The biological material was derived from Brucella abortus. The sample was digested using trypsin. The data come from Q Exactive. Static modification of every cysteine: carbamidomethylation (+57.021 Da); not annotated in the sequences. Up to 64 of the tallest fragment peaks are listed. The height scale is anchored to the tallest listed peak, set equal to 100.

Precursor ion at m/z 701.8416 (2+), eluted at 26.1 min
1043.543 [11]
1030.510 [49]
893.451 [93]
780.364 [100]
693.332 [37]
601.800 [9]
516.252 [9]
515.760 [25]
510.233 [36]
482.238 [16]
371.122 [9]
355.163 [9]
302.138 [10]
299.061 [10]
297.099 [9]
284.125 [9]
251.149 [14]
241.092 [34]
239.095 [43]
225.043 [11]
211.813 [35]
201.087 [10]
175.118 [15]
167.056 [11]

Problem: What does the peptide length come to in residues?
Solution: It has 13 residues.

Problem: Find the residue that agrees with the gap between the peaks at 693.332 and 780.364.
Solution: For a gap of 87.032, the match is serine (S), with residue mass 87.032.

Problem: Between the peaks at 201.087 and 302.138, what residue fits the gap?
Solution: Here the gap is 101.051, a match for threonine (T) with its residue mass of 101.048.

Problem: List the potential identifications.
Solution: AETAHLSGGEFQR (prob. 99%)

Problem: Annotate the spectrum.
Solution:
mz,ion
780.364,y(7)
893.451,y(8)
1030.510,y(9)
693.332,y(6)
510.233,b(5)
515.760,y(9)(2+)
482.238,a(5)
175.118,y(1)
251.149,internal HL
201.087,b(2)
302.138,b(3)
284.125,b(3)-18
601.800,y(11)(2+)
355.163,b(4)-18

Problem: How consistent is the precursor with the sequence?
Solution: Theoretical m/z 701.8391; mass error +3.5 ppm.